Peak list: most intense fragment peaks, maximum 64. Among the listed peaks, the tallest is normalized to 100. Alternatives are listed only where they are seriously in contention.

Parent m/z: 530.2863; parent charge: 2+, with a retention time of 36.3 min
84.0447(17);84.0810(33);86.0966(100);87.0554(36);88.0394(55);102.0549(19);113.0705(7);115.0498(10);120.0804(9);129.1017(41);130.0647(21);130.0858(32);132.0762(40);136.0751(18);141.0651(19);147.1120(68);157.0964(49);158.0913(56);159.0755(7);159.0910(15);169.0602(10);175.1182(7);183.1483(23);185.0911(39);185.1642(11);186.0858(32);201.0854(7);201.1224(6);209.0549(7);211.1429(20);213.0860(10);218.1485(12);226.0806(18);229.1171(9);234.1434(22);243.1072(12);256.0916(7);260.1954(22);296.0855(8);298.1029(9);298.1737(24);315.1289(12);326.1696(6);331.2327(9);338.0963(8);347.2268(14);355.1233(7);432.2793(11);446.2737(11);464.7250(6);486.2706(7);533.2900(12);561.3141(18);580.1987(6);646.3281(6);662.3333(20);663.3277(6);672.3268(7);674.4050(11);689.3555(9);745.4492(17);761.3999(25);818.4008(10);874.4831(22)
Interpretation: NAEALETLAK (confidence 99%)
Calculated mass: 1058.5608 Da
Share of listed intensity explained: 44%
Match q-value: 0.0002
Source protein: P-type copper-exporting ATPase (actP, A0A0K2GE73)
Organism: Nitrospira moscoviensis
Residues whose order the peaks leave open: N1-A2, L5-E6
What each peak is:
m/z 147.1120: y1
m/z 218.1485: y2
m/z 331.2327: y3
m/z 432.2793: y4
m/z 674.4050: y6
m/z 874.4831: y8
m/z 186.0858: b2
m/z 315.1289: b3
m/z 129.1017: y1-H2O
m/z 130.0858: y1-NH3
m/z 201.1224: y2-NH3
m/z 169.0602: b2-NH3
m/z 298.1029: b3-NH3
m/z 87.0554: a1
m/z 158.0913: a2
m/z 84.0447: imm E-H2O
m/z 84.0810: imm K-NH3
m/z 86.0966: imm L/I
m/z 102.0549: imm E

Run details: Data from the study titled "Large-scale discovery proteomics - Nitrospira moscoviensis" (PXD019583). Material from Nitrospira moscoviensis was analysed. Recorded for this sample: run type: fraction series; strain: M-1; genome: NZ_CP011801.1; material: cells; medium: NOB mineral salts medium with nitrite; setting: membrane bioreactor, steady state; extract: soluble protein fraction, high pH reversed-phase fractionated; fraction: high pH fraction 2. The proteins were cleaved with trypsin. Spectra were acquired on Q Exactive.